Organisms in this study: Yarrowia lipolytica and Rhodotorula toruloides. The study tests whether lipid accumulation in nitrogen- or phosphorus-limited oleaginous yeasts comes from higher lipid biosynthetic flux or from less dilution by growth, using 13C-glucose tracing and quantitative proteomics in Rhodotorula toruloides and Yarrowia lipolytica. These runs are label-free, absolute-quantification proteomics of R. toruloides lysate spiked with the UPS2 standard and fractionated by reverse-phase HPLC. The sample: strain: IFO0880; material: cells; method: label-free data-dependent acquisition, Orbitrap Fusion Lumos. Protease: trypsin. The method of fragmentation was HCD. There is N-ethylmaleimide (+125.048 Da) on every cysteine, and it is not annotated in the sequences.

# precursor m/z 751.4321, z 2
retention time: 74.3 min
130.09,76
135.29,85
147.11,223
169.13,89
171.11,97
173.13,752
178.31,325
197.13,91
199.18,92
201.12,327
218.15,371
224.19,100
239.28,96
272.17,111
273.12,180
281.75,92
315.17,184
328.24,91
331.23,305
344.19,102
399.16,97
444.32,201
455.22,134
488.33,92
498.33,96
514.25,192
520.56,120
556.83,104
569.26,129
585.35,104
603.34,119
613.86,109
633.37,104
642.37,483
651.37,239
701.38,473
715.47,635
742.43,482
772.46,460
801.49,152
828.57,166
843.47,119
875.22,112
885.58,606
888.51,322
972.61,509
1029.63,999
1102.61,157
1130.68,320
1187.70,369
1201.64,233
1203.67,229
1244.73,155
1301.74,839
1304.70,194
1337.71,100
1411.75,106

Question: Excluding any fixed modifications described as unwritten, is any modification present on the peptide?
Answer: None.

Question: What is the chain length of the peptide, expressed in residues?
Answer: It contains 17 residues.

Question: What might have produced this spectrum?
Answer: SLGGGTGSGLGTLLLAK 99%

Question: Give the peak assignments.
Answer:
* 147.11 = y1
* 218.15 = y2
* 331.23 = y3
* 444.32 = y4
* 715.47 = y7
* 885.58 = y9
* 972.61 = y10
* 1029.63 = y11
* 1130.68 = y12
* 1187.70 = y13
* 1244.73 = y14
* 1301.74 = y15
* 651.37 = y15(2+)
* 201.12 = b2
* 315.17 = b4
* 130.09 = y1-NH3
* 556.83 = y12-H2O(2+)
* 585.35 = y13-H2O(2+)
* 613.86 = y14-H2O(2+)
* 642.37 = y15-H2O(2+)
* 455.22 = b6-H2O
* 173.13 = a2
* 742.43 = precursor-H2O(2+)
* 171.11 = internal-LG
* 273.12 = internal-GGGT

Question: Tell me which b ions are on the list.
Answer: b2 and b4.

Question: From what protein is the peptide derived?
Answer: Tubulin beta chain (RHTO0S_06e07888g, A0A061AWI8, Rhodotorula toruloides), residues 139 to 155 (other genes whose proteins hold it: 2).

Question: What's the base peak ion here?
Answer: The annotation at m/z 1029.63 is y11, which stands for the last 11 residues (GSGLGTLLLAK), charge 1+.